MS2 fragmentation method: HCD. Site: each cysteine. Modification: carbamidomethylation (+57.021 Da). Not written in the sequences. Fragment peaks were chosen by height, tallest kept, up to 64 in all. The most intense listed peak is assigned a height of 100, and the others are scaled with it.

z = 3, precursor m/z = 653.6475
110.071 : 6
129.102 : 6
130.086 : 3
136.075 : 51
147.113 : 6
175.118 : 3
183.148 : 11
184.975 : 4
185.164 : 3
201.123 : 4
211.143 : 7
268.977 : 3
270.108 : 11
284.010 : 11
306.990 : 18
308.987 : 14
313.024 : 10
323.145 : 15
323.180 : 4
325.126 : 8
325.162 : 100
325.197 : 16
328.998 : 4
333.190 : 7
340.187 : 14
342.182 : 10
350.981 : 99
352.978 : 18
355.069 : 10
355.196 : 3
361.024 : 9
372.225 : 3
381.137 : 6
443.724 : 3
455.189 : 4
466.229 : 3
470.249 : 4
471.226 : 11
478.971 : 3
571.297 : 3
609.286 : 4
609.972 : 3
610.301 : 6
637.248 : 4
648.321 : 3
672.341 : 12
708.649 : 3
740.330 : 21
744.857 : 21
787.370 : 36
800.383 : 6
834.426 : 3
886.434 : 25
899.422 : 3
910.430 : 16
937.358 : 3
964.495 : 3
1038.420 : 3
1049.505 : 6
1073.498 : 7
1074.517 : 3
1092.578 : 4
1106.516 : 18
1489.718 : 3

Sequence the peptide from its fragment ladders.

Precursor at m/z 653.6475 and 3+, hence neutral mass 1957.921 Da.

y series, read from the C-terminus, starting from water plus a proton (19.018):
y1 147.113: +128.095 = K
y2 333.190: +186.077 = W
y3 470.249: +137.059 = H
y4 571.297: +101.048 = T
y5 672.341: +101.044 = T
y6 787.370: +115.029 = D
y7 886.434: +99.064 = V
y8 1049.505: +163.071 = Y
y9 1106.516: +57.011 = G
Gap between the last y ion and the whole peptide (MH+): 852.41 = unidentified residues

Take a proton (1.007) as the start and read the b series from the N-terminus:
b 342.182: +341.175 = unidentified residues
b 471.226: +129.044 = E
b 740.330: +269.104 = unidentified residues
b 910.430: +170.100 = a gap (could be A + V, or G + L/I, in either order)
b 1073.498: +163.068 = Y

Given the precursor mass, the b ion at 740.330 and the y ion at 1106.516 break bonds that are 113.09 apart: L/I

Result: [gap 341.175]E[gap 269.104]LGYVDTTHWK, incomplete where a mass is shown. Any L could be I.

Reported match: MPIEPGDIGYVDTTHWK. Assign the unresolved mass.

341.175 = MPI (calculated 341.177)
269.104 = PGD (calculated 269.101)
Total: 1957.924 Da calculated, 1957.921 Da from the precursor.

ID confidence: 99%
Peak annotations: y1 = 147.113; y2 = 333.190; y3 = 470.249; y4 = 571.297; y5 = 672.341; y6 = 787.370; y7 = 886.434; y7^2+ = 443.724; y8 = 1049.505; y9 = 1106.516; y10^2+ = 610.301; y13^2+ = 744.857; b3 = 342.182; b4 = 471.226; b7 = 740.330; b9 = 910.430; b10 = 1073.498; y1-H2O = 129.102; y1-NH3 = 130.086; y14-H2O^2+ = 800.383; internal PGD = 270.108; internal PIE = 340.187; internal DTTH = 455.189; internal PIEPGD = 609.286; imm H = 110.071; imm Y = 136.075